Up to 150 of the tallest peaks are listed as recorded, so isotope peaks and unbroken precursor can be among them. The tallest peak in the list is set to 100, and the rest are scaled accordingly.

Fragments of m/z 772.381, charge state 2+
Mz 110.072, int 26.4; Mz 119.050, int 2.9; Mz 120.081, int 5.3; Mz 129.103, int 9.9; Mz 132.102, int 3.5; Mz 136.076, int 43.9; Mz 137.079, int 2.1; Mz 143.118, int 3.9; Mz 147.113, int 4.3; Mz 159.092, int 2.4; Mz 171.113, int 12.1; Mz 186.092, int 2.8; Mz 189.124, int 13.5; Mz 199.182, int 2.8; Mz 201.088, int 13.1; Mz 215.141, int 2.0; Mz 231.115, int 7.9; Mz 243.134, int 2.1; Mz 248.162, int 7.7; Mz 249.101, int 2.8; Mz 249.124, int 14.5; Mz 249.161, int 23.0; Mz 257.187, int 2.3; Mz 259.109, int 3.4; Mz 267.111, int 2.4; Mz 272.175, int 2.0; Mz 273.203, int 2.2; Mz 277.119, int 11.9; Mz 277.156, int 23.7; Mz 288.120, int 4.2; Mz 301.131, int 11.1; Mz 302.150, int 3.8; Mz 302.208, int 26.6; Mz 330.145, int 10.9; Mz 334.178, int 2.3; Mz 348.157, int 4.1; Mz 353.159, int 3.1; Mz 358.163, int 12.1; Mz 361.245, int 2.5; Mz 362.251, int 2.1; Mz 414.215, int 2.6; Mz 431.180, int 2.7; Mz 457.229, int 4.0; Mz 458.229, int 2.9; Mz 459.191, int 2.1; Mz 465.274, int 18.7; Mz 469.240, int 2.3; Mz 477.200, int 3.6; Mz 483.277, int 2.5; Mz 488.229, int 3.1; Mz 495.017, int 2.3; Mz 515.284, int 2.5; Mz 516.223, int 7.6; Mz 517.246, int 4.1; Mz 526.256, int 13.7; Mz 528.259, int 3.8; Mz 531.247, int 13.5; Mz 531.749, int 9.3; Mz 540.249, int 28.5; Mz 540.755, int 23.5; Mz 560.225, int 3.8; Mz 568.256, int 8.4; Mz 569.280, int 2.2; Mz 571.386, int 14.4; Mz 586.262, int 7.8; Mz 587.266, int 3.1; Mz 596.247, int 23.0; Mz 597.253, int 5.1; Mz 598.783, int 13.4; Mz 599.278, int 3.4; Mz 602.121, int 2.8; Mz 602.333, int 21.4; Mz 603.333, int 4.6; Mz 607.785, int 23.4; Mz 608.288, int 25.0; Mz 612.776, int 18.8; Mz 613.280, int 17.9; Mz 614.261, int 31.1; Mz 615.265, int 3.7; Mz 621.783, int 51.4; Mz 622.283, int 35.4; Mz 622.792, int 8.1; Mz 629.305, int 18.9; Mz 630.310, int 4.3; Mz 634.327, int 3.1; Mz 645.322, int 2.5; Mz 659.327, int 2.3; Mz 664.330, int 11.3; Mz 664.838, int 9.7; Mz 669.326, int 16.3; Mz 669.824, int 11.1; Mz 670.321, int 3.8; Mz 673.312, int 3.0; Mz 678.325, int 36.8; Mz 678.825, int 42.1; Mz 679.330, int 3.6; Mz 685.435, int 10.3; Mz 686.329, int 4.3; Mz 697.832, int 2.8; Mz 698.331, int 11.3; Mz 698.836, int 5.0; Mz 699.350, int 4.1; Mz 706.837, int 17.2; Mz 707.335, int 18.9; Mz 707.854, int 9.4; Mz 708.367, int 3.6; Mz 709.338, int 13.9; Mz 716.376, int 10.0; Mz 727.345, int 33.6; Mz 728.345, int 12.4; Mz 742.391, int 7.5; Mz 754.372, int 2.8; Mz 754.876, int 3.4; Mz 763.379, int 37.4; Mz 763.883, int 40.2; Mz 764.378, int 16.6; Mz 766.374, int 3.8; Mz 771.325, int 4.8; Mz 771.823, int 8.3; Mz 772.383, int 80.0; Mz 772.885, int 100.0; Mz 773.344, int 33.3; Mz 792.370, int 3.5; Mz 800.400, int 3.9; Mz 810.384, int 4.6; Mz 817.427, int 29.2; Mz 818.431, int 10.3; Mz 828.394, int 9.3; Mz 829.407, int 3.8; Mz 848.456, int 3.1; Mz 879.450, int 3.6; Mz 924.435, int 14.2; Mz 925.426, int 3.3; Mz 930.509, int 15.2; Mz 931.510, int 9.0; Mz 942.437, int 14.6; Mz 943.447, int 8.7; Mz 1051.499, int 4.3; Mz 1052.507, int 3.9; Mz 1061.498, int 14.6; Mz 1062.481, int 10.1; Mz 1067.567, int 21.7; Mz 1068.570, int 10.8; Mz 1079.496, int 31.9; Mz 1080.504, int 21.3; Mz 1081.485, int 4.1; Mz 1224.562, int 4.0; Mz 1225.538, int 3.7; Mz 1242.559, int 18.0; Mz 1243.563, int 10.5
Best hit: EFAEHITNHYLGL (secure, 99%)
Intensity explained: 74%
Source protein: Disabled homolog 2-interacting protein (DAB2IP, Q5VWQ8)
Protein's organism: Homo sapiens
Stretches of unproven order: E1-F2
Explained peaks: 110.072 [imm. H]; 120.081 [imm. F]; 132.102 [y1]; 136.076 [imm. Y]; 137.079 [imm. Y isotope]; 171.113 [y2-H2O]; 189.124 [y2]; 201.088 [internal-AE]; 215.141 [internal-IT]; 249.101 [internal-EH-H2O]; 249.124 [a2]; 249.161 [internal-YL-CO]; 259.109 [b2-H2O]; 267.111 [internal-EH]; 277.119 [b2]; 277.156 [internal-YL]; 301.131 [internal-HY]; 302.208 [y3]; 330.145 [b3-H2O]; 334.178 [internal-YLG]; 348.157 [b3]; 353.159 [internal-TNH]; 414.215 [internal-HYL]; 459.191 [b4-H2O]; 465.274 [y4]; 477.200 [b4]; 516.223 [internal-TNHY]; 528.259 [internal-NHYL]; 531.247 [b9-H2O^2+]; 531.749 [b9-H2O^2+ isotope]; 540.249 [b9^2+]; 540.755 [b9^2+ isotope]; 586.262 [a5]; 587.266 [a5 isotope]; 596.247 [b5-H2O]; 597.253 [b5-H2O isotope]; 602.333 [y5]; 603.333 [y5 isotope]; 612.776 [b10-H2O^2+]; 613.280 [b10-H2O^2+ isotope]; 614.261 [b5]; 615.265 [b5 isotope]; 621.783 [b10^2+]; 622.283 [b10^2+ isotope]; 634.327 [y11^2+]; 669.326 [b11-H2O^2+]; 669.824 [b11-H2O^2+ isotope]; 670.321 [b11-H2O^2+ 2nd isotope]; 678.325 [b11^2+]; 678.825 [b11^2+ isotope]; 679.330 [b11^2+ 2nd isotope]; 697.832 [b12-H2O^2+]; 699.350 [y6-NH3]; 706.837 [b12^2+]; 707.335 [b12^2+ isotope]; 709.338 [b6-H2O]; 716.376 [y6]; 727.345 [b6]; 728.345 [b6 isotope]; 763.379 [parent-H2O^2+]; 763.883 [parent-H2O^2+ isotope]; 772.383 [parent^2+]; 772.885 [parent^2+ isotope]; 800.400 [y7-NH3]; 810.384 [b7-H2O]; 817.427 [y7]; 818.431 [y7 isotope]; 828.394 [b7]; 930.509 [y8]; 931.510 [y8 isotope]; 942.437 [b8]; 943.447 [b8 isotope]; 1051.499 [a9]; 1052.507 [a9 isotope]; 1067.567 [y9]; 1068.570 [y9 isotope]; 1079.496 [b9]; 1080.504 [b9 isotope]; 1225.538 [b10-NH3]; 1242.559 [b10]; 1243.563 [b10 isotope]

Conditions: The sample originates from Homo sapiens. MS2 fragmentation method: HCD.